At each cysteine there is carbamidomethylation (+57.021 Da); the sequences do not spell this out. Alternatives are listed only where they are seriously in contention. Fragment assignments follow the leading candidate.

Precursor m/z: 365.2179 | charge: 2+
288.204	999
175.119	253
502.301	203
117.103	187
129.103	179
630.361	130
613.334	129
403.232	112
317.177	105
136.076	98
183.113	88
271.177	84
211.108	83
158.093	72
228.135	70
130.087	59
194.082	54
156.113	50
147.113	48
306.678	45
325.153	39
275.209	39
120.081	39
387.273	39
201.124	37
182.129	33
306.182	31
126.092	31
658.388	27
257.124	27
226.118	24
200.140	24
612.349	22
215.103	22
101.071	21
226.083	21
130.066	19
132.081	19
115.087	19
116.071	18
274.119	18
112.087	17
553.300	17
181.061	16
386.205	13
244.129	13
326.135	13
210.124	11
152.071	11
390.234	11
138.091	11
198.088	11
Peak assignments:
y1: 175.119
y2: 288.204
y3: 387.273
y4: 502.301
y6: 658.388
b3: 228.135
y1-NH3: 158.093
y2-NH3: 271.177
b3-H2O: 210.124
b4-H2O: 325.153
a2: 101.071
a3: 200.140
int(VD): 215.103
imm R-NH3: 112.087
Top hit: AGVDVIR (prob. 0.99)
Elemental formula: C31H56N10O10
Calculated mass: 728.4181 Da
Error: +4.3 ppm
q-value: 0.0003
Observed mass: 728.421 Da
Residues whose order the peaks leave open: G2-V3

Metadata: The sample: material: cell pellet. Digestion: trypsin. Recorded on Q Exactive.